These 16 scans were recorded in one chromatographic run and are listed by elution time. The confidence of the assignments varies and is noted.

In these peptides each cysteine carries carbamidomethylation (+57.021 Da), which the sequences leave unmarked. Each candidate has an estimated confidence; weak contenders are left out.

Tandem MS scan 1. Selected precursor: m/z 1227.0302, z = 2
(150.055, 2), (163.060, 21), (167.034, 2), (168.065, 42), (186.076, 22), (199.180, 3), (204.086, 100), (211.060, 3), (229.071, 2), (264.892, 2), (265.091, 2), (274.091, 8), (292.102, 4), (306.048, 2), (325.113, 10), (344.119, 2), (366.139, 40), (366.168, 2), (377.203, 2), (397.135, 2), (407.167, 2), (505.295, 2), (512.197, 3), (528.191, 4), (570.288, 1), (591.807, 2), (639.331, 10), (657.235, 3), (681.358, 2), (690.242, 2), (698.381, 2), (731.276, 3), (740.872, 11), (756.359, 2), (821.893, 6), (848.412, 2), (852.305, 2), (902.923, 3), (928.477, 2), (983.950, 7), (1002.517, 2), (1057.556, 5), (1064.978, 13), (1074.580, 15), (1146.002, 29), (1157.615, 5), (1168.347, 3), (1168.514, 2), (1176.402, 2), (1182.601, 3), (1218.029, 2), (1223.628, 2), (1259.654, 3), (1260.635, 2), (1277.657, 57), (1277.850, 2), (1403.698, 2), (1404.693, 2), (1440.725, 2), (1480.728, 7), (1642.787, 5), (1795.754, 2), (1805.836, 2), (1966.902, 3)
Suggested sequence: LIDNNKTEK carrying about 1378 Da of N-glycan of unsettled composition (prob. 0.90)
Peak labels: HexNAc-2H2O oxonium = 168.065; HexNAc-H2O oxonium = 186.076; a2+ = 199.180; HexNAc oxonium = 204.086; internal DNN = 344.119; HexHexNAc oxonium = 366.139; y3+ = 377.203; y4+ = 505.295; Hex2HexNAc oxonium = 528.191; b5+ = 570.288; Y1++ = 639.331; b6-NH3+ = 681.358; b6+ = 698.381; Y2++ = 740.872; Y3++ = 821.893; y7+ = 848.412; Y4++ = 902.923; b8+ = 928.477; Y5++ = 983.950; Y0+ = 1074.580; Y1+ = 1277.657; Y2+ = 1480.728; Y3+ = 1642.787; Y5+ = 1966.902

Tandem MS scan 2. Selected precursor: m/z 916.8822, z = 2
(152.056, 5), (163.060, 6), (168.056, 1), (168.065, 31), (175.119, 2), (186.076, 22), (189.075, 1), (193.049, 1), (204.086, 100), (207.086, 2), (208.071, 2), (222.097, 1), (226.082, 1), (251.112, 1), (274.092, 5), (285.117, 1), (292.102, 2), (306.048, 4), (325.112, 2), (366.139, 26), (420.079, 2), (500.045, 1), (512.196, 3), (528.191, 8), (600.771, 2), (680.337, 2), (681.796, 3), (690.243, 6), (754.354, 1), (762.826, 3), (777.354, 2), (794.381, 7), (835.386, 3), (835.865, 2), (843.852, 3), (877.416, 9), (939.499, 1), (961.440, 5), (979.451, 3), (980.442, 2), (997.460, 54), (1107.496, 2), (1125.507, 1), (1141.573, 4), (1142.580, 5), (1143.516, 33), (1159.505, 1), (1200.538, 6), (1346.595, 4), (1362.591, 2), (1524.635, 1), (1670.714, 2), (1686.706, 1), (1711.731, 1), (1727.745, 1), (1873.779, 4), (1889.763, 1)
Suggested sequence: NSTVMSR with an N-glycan of about 1038 Da, composition not settled (prob. 0.90)
Peak labels: HexNAc-2H2O oxonium = 168.065; y1+ = 175.119; HexNAc-H2O oxonium = 186.076; HexNAc oxonium = 204.086; b3-H2O+ = 285.117; HexHexNAc oxonium = 366.139; HexHexNAcFuc oxonium = 512.196; Hex2HexNAc oxonium = 528.191; Y2++ = 600.771; y6+ = 680.337; Y3++ = 681.796; Y4++ = 762.826; Y0+ = 794.381; Y5++ = 843.852; Y1+ = 997.460; Y1+Fuc+ = 1143.516; Y2+ = 1200.538; Y2+Fuc+ = 1346.595; Y3+ = 1362.591; Y4+ = 1524.635; Y5+ = 1686.706

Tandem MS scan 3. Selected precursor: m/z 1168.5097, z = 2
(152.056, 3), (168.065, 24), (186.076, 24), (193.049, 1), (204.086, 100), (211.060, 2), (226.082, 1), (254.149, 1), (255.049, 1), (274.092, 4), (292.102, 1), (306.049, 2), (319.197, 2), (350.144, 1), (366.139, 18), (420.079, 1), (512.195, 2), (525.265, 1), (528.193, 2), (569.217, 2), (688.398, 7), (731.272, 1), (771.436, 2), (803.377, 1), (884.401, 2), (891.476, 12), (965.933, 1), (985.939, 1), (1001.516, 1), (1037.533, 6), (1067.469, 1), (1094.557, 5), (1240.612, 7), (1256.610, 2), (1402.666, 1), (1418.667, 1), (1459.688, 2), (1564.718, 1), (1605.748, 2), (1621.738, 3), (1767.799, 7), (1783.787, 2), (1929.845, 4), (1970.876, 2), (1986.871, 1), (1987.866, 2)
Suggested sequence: no peptide assigned

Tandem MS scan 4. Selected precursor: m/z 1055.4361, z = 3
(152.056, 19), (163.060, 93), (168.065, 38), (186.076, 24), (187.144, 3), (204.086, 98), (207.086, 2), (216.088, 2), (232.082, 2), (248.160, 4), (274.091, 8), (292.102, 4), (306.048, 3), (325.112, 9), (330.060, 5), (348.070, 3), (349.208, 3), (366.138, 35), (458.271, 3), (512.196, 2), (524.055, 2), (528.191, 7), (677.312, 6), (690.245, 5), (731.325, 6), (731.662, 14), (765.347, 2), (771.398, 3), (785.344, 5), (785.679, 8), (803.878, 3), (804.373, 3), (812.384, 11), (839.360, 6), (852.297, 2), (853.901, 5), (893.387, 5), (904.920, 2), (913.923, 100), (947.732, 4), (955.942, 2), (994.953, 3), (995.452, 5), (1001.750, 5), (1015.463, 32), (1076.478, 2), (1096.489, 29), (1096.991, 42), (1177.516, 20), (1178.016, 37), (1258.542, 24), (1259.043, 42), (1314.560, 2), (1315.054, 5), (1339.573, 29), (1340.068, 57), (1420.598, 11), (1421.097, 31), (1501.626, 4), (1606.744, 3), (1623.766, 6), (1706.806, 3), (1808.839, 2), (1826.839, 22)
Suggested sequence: TLSRPSETCNETTK, glycosylated (about 1541 Da of glycan, composition uncertain) (prob. 0.90)
Peak labels: HexNAc-2H2O oxonium = 168.065; HexNAc-H2O oxonium = 186.076; a2+ = 187.144; HexNAc oxonium = 204.086; y2+ = 248.160; y3+ = 349.208; HexHexNAc oxonium = 366.138; b4+ = 458.271; Hex2HexNAc oxonium = 528.191; Y2+++ = 677.312; Y3+++ = 731.325; Y3+++ isotope = 731.662; b7+ = 771.398; Y4+++ = 785.344; Y4+++ isotope = 785.679; Y0++ = 812.384; Y5+++ = 839.360; Y1++ = 913.923; b9-NH3+ = 1015.463; Y3++ = 1096.489; Y3++ isotope = 1096.991; Y4++ = 1177.516; Y4++ isotope = 1178.016; b11-NH3+ = 1258.542; Y0+ = 1623.766; Y1+ = 1826.839

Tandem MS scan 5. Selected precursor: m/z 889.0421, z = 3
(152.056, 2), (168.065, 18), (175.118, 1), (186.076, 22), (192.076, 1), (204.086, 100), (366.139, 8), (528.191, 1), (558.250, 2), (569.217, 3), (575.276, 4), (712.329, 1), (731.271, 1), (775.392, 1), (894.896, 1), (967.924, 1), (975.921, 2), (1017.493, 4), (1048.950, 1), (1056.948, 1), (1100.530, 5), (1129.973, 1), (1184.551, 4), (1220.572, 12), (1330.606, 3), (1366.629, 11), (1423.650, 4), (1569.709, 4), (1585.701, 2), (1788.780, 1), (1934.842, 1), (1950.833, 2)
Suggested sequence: N[Glycan:HexNAc5Hex3Fuc1]QSLPSSER (prob. 0.90)
Peak labels: HexNAc-2H2O oxonium = 168.065; y1+ = 175.118; HexNAc-H2O oxonium = 186.076; HexNAc oxonium = 204.086; HexHexNAc oxonium = 366.139; Hex2HexNAc oxonium = 528.191; y5-NH3+ = 558.250; y5+ = 575.276; Y2++ = 712.329; y7+ = 775.392; Y0+ = 1017.493; Y1+ = 1220.572; Y1+Fuc+ = 1366.629; Y2+ = 1423.650; Y2+Fuc+ = 1569.709; Y3+ = 1585.701

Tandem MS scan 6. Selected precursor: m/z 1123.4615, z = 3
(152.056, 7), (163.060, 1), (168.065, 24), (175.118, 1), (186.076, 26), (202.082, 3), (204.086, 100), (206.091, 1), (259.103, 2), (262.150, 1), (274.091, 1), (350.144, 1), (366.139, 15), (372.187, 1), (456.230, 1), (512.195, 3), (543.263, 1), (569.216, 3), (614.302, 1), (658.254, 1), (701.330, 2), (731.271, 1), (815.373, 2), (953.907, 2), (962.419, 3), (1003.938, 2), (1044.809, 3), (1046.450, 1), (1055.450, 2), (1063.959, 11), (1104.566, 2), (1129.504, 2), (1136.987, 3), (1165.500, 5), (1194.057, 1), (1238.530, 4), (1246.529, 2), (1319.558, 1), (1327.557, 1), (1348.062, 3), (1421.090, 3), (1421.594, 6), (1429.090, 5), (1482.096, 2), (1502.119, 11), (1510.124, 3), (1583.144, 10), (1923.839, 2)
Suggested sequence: NSGLYTCQAN[Glycan:HexNAc4Hex3Fuc1]NSASGHSR (prob. 0.90)
Peak labels: HexNAc-2H2O oxonium = 168.065; y1+ = 175.118; HexNAc-H2O oxonium = 186.076; b2+ = 202.082; HexNAc oxonium = 204.086; b3+ = 259.103; y2+ = 262.150; HexHexNAc oxonium = 366.139; b4+ = 372.187; y4+ = 456.230; HexHexNAcFuc oxonium = 512.195; y5+ = 543.263; y6+ = 614.302; y7+ = 701.330; y8+ = 815.373; Y0++ = 962.419; Y1++ = 1063.959; Y1+Fuc++ = 1136.987; Y2++ = 1165.500; Y2+Fuc++ = 1238.530; Y3++ = 1246.529; Y4++ = 1327.557; Y0+ = 1923.839

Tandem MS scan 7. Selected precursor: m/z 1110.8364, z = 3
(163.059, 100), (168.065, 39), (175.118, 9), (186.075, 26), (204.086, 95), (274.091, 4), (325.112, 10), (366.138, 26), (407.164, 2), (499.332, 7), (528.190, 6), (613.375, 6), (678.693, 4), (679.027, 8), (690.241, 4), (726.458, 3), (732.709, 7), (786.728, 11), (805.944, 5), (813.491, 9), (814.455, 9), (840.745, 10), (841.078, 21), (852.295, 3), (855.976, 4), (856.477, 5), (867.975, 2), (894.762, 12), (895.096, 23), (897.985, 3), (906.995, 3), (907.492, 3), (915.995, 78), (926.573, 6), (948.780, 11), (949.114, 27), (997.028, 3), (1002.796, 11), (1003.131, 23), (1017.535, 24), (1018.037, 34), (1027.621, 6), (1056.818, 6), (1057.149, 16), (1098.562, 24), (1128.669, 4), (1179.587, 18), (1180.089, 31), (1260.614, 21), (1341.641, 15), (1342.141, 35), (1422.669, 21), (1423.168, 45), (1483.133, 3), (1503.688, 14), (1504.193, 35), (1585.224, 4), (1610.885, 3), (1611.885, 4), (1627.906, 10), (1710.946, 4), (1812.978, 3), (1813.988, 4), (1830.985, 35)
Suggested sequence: LSQGNTTLSINPVKR plus an N-glycan near 1703 Da; its composition is open (prob. 0.90)
Peak labels: HexNAc-2H2O oxonium = 168.065; y1+ = 175.118; HexNAc-H2O oxonium = 186.075; HexNAc oxonium = 204.086; HexHexNAc oxonium = 366.138; y4+ = 499.332; Hex2HexNAc oxonium = 528.190; y5+ = 613.375; Y2+++ = 678.693; Y2+++ isotope = 679.027; y6+ = 726.458; Y3+++ = 732.709; Y4+++ = 786.728; y7+ = 813.491; Y0++ = 814.455; Y5+++ = 840.745; Y5+++ isotope = 841.078; Y1++ = 915.995; y8+ = 926.573; Y2++ = 1017.535; Y2++ isotope = 1018.037; y9+ = 1027.621; Y3++ = 1098.562; y10+ = 1128.669; Y4++ = 1179.587; Y4++ isotope = 1180.089; Y5++ = 1260.614; Y0+ = 1627.906; Y1+ = 1830.985

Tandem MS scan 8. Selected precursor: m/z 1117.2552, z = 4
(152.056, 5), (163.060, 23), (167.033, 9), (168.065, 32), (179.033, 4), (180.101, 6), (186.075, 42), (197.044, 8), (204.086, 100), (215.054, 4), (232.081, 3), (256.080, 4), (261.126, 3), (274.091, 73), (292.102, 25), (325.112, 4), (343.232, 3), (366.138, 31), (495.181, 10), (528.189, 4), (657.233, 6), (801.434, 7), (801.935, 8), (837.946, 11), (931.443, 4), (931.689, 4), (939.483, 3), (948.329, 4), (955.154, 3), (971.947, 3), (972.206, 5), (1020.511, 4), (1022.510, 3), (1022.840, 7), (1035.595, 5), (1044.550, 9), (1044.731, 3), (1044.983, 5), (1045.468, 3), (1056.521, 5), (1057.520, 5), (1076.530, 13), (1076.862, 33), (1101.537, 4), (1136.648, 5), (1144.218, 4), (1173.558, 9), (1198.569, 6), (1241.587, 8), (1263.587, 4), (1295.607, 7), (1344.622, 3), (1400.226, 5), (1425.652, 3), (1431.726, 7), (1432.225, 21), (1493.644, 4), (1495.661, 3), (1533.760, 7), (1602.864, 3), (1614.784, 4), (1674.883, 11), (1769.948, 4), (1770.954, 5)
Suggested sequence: no reliable match

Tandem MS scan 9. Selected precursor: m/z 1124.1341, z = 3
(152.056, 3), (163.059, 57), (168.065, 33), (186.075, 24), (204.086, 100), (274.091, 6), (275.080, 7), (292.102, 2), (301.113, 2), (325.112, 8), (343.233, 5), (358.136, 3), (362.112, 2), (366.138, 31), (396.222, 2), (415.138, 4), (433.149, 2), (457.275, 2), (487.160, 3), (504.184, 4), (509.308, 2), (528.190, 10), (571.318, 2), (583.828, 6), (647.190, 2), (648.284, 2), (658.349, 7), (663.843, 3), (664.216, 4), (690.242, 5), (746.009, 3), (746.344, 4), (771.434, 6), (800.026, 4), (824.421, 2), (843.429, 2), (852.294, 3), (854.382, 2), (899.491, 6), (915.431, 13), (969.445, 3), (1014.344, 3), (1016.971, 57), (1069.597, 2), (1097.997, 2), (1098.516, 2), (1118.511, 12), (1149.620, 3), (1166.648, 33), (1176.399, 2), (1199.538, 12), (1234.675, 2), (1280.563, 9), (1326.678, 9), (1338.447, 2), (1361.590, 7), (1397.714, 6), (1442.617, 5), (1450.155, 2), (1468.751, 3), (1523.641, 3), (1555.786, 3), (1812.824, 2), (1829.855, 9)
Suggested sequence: NCSAACPGLQLSNNPVK plus an N-glycan near 1541 Da; its composition is open (prob. 0.90)
Peak labels: HexNAc-2H2O oxonium = 168.065; HexNAc-H2O oxonium = 186.075; HexNAc oxonium = 204.086; b2+ = 275.080; y3+ = 343.233; b3+ = 362.112; HexHexNAc oxonium = 366.138; internal PGLQ = 396.222; b4-H2O+ = 415.138; b4+ = 433.149; y4+ = 457.275; b5-NH3+ = 487.160; b5+ = 504.184; internal PGLQL = 509.308; Hex2HexNAc oxonium = 528.190; y5+ = 571.318; y11++ = 583.828; b6-NH3+ = 647.190; y6+ = 658.349; y12++ = 663.843; b6+ = 664.216; Y2+++ = 746.009; Y2+++ isotope = 746.344; y7+ = 771.434; Y3+++ = 800.026; y8+ = 899.491; Y0++ = 915.431; Y1++ = 1016.971; y10+ = 1069.597; Y2++ = 1118.511; y11-NH3+ = 1149.620; y11+ = 1166.648; Y3++ = 1199.538; Y4++ = 1280.563; y12+ = 1326.678; Y5++ = 1361.590; y13+ = 1397.714; y14+ = 1468.751; y15+ = 1555.786; Y0+ = 1829.855

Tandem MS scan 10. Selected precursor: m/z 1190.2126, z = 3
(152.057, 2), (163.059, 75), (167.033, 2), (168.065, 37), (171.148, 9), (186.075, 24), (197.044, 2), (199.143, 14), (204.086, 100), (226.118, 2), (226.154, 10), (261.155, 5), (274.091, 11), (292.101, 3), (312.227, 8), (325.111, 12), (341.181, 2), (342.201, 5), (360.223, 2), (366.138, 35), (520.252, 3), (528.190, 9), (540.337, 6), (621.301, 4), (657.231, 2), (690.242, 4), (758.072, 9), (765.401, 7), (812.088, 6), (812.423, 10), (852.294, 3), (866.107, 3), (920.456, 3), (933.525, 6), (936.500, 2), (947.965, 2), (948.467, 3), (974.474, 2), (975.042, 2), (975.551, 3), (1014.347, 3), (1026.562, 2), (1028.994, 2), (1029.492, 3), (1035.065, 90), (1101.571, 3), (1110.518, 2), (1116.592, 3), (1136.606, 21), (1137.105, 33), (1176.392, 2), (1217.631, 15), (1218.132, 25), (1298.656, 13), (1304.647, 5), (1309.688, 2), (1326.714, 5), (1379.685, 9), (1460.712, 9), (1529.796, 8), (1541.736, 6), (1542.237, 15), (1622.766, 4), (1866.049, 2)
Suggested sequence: VVLLDPKPVANVTCVNK with an N-glycan of about 1703 Da, composition not settled (prob. 0.90)
Peak labels: HexNAc-2H2O oxonium = 168.065; a2+ = 171.148; HexNAc-H2O oxonium = 186.075; b2+ = 199.143; HexNAc oxonium = 204.086; internal PK = 226.154; y2+ = 261.155; b3+ = 312.227; internal DPK = 341.181; internal LLD = 342.201; y3+ = 360.223; HexHexNAc oxonium = 366.138; y4+ = 520.252; Hex2HexNAc oxonium = 528.190; b5+ = 540.337; y5+ = 621.301; Y2+++ = 758.072; Y3+++ = 812.088; Y3+++ isotope = 812.423; Y4+++ = 866.107; Y0++ = 933.525; Y1++ = 1035.065; y10+ = 1101.571; Y2++ = 1136.606; Y2++ isotope = 1137.105; Y3++ = 1217.631; Y3++ isotope = 1218.132; Y4++ = 1298.656; y12-NH3+ = 1309.688; y12+ = 1326.714; Y5++ = 1379.685; Y0+ = 1866.049

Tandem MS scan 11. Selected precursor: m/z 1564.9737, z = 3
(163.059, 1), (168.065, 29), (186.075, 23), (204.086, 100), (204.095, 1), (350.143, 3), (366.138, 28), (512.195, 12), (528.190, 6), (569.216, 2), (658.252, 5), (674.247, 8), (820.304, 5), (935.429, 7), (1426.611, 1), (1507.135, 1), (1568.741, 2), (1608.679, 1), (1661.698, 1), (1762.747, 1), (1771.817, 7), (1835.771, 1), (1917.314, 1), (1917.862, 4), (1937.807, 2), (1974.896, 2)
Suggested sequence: unknown

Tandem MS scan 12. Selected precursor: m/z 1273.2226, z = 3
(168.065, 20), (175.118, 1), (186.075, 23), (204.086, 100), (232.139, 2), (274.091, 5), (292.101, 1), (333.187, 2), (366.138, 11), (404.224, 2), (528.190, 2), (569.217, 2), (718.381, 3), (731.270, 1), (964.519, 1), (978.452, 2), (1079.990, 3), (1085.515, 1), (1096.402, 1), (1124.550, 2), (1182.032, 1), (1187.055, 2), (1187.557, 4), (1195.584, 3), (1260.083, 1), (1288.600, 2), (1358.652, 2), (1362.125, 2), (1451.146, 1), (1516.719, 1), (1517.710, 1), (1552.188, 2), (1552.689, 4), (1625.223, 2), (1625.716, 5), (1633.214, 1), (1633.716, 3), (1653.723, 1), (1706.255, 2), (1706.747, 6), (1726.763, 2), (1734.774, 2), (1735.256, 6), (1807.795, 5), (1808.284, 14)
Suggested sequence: ITPNNNGTYACFVSNLATGR plus an N-glycan near 1648 Da; its composition is open (prob. 0.90)
Peak labels: HexNAc-2H2O oxonium = 168.065; y1+ = 175.118; HexNAc-H2O oxonium = 186.075; HexNAc oxonium = 204.086; y2+ = 232.139; y3+ = 333.187; HexHexNAc oxonium = 366.138; y4+ = 404.224; Hex2HexNAc oxonium = 528.190; y7+ = 718.381; y9+ = 964.519; y18++ = 978.452; Y0++ = 1085.515; y10+ = 1124.550; Y1++ = 1187.055; Y1++ isotope = 1187.557; y11+ = 1195.584; Y1+Fuc++ = 1260.083; Y2++ = 1288.600; y12+ = 1358.652; y14+ = 1516.719; y14+ isotope = 1517.710; b15+ = 1653.723

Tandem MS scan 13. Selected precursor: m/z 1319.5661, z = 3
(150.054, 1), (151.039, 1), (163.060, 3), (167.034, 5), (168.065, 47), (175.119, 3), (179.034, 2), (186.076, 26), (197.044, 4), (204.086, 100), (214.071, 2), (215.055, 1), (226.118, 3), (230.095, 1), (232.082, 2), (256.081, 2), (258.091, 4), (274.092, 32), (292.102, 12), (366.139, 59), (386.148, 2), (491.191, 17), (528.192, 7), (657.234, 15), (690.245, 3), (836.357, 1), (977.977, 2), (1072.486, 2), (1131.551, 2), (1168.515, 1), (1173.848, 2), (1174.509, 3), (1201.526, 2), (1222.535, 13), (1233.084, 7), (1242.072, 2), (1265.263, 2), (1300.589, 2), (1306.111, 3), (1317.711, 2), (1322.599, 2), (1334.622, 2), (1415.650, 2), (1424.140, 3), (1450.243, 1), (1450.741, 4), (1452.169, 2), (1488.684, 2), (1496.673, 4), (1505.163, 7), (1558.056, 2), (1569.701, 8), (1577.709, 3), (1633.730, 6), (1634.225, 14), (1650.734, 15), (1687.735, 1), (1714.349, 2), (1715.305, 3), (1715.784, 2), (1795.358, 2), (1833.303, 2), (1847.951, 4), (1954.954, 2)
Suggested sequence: TN[Glycan:HexNAc3Hex4Fuc1NeuAc1]STFVQALVEHVKEECDR (prob. 0.90)
Peak labels: HexNAc-2H2O oxonium = 168.065; y1+ = 175.119; HexNAc-H2O oxonium = 186.076; HexNAc oxonium = 204.086; NeuAc-H2O oxonium = 274.092; NeuAc oxonium = 292.102; HexHexNAc oxonium = 366.139; Hex2HexNAc oxonium = 528.192; HexHexNAcNeuAc oxonium = 657.234; y5-H2O+ = 690.245; y6+ = 836.357; b17-H2O++ = 977.977; y8+ = 1072.486; Y0++ = 1131.551; y9+ = 1201.526; Y1++ = 1233.084; y10+ = 1300.589; Y1+Fuc++ = 1306.111; Y2++ = 1334.622; Y3++ = 1415.650; Y4++ = 1496.673; Y5++ = 1577.709

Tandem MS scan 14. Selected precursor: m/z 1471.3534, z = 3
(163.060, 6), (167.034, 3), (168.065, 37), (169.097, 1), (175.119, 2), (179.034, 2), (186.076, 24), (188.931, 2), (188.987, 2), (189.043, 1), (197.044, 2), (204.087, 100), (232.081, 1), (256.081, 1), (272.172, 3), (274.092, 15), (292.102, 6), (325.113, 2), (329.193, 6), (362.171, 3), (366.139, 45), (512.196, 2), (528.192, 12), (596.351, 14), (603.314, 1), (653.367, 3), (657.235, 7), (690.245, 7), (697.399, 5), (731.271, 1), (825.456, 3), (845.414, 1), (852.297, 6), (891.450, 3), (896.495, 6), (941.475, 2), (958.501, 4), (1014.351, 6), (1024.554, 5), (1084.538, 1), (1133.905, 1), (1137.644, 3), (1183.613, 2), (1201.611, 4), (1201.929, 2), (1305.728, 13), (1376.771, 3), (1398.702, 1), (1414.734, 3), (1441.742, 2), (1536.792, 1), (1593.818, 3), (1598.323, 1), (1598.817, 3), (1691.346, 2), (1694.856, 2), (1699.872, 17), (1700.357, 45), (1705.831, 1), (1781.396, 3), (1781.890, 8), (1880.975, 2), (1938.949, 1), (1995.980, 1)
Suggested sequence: no reliable match

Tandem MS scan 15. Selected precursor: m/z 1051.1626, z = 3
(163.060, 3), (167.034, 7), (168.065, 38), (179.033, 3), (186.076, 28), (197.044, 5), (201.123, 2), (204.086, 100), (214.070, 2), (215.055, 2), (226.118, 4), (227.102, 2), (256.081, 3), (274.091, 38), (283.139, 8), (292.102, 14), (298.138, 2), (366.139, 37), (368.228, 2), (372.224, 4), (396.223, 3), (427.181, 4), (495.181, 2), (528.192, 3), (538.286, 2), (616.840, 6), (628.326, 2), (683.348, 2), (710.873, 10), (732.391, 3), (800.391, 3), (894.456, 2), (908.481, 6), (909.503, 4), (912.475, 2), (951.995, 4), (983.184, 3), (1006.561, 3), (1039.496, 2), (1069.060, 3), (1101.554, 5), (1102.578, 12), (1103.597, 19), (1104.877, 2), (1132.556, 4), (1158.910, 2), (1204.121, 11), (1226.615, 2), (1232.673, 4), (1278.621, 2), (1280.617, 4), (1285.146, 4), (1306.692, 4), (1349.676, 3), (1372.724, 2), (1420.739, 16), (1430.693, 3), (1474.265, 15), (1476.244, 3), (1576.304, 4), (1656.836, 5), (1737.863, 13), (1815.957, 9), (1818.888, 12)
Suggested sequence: no peptide assigned

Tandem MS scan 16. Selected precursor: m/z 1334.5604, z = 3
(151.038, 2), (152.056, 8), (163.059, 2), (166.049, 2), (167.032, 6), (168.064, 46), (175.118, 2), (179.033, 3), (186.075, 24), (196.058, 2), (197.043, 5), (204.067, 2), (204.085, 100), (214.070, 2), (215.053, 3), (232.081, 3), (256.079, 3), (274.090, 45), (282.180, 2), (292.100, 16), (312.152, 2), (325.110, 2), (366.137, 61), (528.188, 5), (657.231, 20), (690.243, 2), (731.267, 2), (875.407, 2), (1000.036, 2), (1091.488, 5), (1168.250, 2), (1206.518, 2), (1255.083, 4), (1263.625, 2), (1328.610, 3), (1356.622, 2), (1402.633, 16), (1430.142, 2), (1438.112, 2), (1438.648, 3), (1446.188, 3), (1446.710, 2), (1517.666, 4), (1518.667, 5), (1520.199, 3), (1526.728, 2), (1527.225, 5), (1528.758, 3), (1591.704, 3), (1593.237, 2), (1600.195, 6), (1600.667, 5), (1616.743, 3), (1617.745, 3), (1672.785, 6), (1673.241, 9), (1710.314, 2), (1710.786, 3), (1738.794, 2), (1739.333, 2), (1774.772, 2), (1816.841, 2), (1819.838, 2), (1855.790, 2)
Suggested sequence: FLN[Glycan:HexNAc3Hex4Fuc1NeuAc1]DSIVDPVDSEWFGFYR as its M+1 isotope (prob. 0.90)
Peak labels: HexNAc-2H2O oxonium = 168.064; y1+ = 175.118; HexNAc-H2O oxonium = 186.075; HexNAc oxonium = 204.085; NeuAc-H2O oxonium = 274.090; NeuAc oxonium = 292.100; internal VDP = 312.152; HexHexNAc oxonium = 366.137; Hex2HexNAc oxonium = 528.188; HexHexNAcNeuAc oxonium = 657.231; y6+ = 875.407; y8+ = 1091.488; y9+ = 1206.518; Y1++ = 1255.083; Y2++ = 1356.622; y11+ = 1402.633; y12+ = 1517.666; Y4++ = 1518.667; y13+ = 1616.743; b14+ = 1617.745; y15+ = 1816.841

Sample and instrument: Digest: trypsin. Fragmented using HCD.